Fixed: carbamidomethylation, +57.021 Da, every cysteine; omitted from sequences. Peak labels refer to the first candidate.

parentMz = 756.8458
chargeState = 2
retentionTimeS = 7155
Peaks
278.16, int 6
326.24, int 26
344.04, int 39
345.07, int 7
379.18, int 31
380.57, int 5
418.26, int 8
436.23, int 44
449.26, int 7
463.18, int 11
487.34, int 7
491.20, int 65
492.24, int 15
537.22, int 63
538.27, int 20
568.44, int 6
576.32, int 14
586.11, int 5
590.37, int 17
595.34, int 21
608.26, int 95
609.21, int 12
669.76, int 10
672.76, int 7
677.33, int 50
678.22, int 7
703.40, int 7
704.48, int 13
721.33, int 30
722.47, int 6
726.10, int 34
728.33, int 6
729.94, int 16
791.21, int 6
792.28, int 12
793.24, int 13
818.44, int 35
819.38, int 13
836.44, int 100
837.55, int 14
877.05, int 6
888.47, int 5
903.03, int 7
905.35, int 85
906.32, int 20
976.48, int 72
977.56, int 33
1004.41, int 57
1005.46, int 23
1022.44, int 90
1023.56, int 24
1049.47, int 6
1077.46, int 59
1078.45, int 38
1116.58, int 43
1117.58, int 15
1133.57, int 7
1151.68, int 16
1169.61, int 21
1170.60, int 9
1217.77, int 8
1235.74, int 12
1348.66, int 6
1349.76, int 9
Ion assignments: 278.16 y(2); 326.24 b(2)-18; 344.04 b(2); 379.18 y(3); 418.26 y(4)-18; 436.23 y(4); 463.18 a(3); 491.20 b(3); 492.24 b(3) isotope; 537.22 y(5); 538.27 y(5) isotope; 576.32 y(10)-18^2+; 590.37 y(6)-18; 608.26 y(6); 609.21 y(6) isotope; 677.33 b(4); 703.40 y(7)-18; 721.33 y(7); 722.47 y(7) isotope; 792.28 b(5); 836.44 y(8); 837.55 y(8) isotope; 905.35 b(6); 906.32 b(6) isotope; 976.48 b(7); 977.56 b(7) isotope; 1022.44 y(9); 1023.56 y(9) isotope; 1049.47 a(8); 1077.46 b(8); 1078.45 b(8) isotope; 1169.61 y(10); 1170.60 y(10) isotope; 1348.66 b(11)-18
Peptide candidates: {"[Formyl]-EWFWDLATGTMK": 0.90}
Chemical formula: C71H97N15O20S
Precursor error: +1.0 ppm
Share of listed intensity explained: 73%
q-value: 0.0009
Protein match: Hemopexin (HPX, P02790)
Residues: 167-178
Protein's organism: Homo sapiens
Measured neutral mass: 1511.677 Da

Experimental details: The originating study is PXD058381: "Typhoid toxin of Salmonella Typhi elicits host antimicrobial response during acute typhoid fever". The material is from Homo sapiens. Recorded for this sample: material: blood plasma, immunodepleted of 14 abundant proteins. The peptides result from digestion with trypsin. Acquisition: CID on LTQ Orbitrap Elite. Expect fragment mass errors of up to 0.5 m/z.